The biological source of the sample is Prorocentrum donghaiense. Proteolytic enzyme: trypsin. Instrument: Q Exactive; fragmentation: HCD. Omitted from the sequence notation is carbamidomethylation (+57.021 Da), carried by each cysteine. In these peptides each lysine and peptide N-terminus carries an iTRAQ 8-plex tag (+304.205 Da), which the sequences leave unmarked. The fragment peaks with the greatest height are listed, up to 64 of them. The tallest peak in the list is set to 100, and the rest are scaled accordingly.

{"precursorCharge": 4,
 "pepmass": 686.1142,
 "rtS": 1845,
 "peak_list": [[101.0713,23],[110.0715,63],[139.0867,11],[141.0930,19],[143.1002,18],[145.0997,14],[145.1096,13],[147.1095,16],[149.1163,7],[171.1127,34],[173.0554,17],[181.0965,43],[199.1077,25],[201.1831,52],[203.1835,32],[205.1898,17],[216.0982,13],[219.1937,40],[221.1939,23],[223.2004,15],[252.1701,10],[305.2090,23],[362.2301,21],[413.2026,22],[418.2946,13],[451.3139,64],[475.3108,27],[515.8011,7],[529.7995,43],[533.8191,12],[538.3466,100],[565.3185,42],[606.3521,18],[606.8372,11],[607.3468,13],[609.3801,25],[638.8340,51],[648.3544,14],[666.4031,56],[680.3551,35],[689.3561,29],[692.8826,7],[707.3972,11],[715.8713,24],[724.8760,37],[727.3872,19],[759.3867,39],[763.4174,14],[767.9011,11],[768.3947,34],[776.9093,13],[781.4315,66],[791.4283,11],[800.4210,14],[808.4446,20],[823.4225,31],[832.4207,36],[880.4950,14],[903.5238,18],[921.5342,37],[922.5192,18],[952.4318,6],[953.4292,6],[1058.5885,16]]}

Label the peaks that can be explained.
101.0713 = imm(Q) | 110.0715 = imm(H) | 171.1127 = internal PT-CO | 173.0554 = internal DG | 181.0965 = internal PT-H2O | 199.1077 = internal PT | 216.0982 = internal SQ | 305.2090 = cleaved tag | 362.2301 = b1 | 413.2026 = internal PTVD | 451.3139 = y1 | 475.3108 = b2 | 529.7995 = b7++ | 538.3466 = y2 | 565.3185 = b8++ | 606.3521 = b3 | 609.3801 = y3 | 638.8340 = b9++ | 666.4031 = y4 | 680.3551 = b10-H2O++ | 689.3561 = b10++ | 707.3972 = b4 | 715.8713 = b11-H2O++ | 724.8760 = b11++ | 759.3867 = b12-H2O++ | 763.4174 = y5-H2O | 768.3947 = b12++ | 781.4315 = y5 | 808.4446 = b5 | 823.4225 = b13-H2O++ | 832.4207 = b13++ | 880.4950 = y6 | 903.5238 = b6-H2O | 921.5342 = b6 | 1058.5885 = b7

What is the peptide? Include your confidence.
GLMTTIHAM[+15.9949]TASQPTVDGASK
Chance of being right: 99%

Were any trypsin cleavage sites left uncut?
Zero.

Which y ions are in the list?
y1, y2, y3, y4, y5 and y6.

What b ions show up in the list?
b1, b2, b3, b4, b5, b6, b7, b8, b9, b10, b11, b12 and b13.